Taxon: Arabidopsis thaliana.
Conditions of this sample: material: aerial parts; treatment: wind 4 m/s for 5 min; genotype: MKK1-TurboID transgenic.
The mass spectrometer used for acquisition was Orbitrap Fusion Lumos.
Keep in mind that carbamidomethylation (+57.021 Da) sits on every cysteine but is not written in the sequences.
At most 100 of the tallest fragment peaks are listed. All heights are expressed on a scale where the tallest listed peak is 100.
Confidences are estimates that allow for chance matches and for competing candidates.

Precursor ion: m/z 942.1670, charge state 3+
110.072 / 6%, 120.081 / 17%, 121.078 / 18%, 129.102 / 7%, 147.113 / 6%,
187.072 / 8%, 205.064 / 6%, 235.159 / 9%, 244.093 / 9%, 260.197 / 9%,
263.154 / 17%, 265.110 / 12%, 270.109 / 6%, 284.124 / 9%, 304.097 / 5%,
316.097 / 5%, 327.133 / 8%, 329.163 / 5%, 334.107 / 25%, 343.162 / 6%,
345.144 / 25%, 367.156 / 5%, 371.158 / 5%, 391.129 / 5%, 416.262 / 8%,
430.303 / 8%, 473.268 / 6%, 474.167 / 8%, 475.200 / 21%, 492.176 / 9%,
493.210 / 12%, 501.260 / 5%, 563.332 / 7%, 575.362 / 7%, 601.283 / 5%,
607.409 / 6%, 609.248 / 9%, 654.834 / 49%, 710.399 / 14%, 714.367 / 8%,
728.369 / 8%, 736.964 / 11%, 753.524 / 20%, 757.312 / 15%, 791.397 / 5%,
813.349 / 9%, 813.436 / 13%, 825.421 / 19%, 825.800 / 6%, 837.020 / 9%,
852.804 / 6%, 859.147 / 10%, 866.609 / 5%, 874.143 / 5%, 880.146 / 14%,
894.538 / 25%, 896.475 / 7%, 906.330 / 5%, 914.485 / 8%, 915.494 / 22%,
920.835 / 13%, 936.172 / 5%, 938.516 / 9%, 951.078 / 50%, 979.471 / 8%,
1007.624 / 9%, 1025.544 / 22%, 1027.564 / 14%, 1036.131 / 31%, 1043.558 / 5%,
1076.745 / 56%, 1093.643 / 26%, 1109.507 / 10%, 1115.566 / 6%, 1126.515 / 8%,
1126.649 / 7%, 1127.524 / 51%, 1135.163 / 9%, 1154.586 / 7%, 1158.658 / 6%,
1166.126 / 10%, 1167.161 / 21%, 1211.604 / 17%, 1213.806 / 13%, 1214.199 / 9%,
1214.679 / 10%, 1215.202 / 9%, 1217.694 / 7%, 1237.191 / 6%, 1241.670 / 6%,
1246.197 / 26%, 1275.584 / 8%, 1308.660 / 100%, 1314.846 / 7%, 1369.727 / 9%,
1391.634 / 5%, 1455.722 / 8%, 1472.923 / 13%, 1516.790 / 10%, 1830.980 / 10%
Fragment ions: 147.113 y1 | 260.197 y2 | 430.303 y4 | 753.524 y7 | 866.609 y8 | 1076.745 y10 | 1213.806 y11 | 607.409 y11++ | 1314.846 y12 | 1472.923 y14 | 736.964 y14++ | 837.020 y16++ | 894.538 y17++ | 951.078 y18++ | 1007.624 y19++ | 1036.131 y20++ | 1093.643 y21++ | 1167.161 y22++ | 1217.694 y23++ | 1246.197 y24++ | 880.146 y25+++ | 187.072 b2 | 334.107 b3 | 391.129 b4 | 492.176 b5 | 129.102 y1-H2O | 1135.163 y22-CH4SO++ | 1158.658 y22-NH3++ | 1214.199 y24-CH4SO++ | 1237.191 y24-H2O++ | 270.109 b3-CH4SO | 316.097 b3-H2O | 327.133 b4-CH4SO | 474.167 b5-H2O | 906.330 b9-H2O | 920.835 precursor-CH4SO+++ | 936.172 precursor-H2O+++ | 110.072 imm H
Proposed peptide: DAM(ox)GTM(ox)DGIIDTVSATHPLLPLLGLLK
Probability correct: 99%
Molecular formula: C124H210N30O40S2; Monoisotopic mass: 2823.4762 Da; Mass error: +1.0 ppm; Cleavages seen: 19 of 26; Species: Arabidopsis thaliana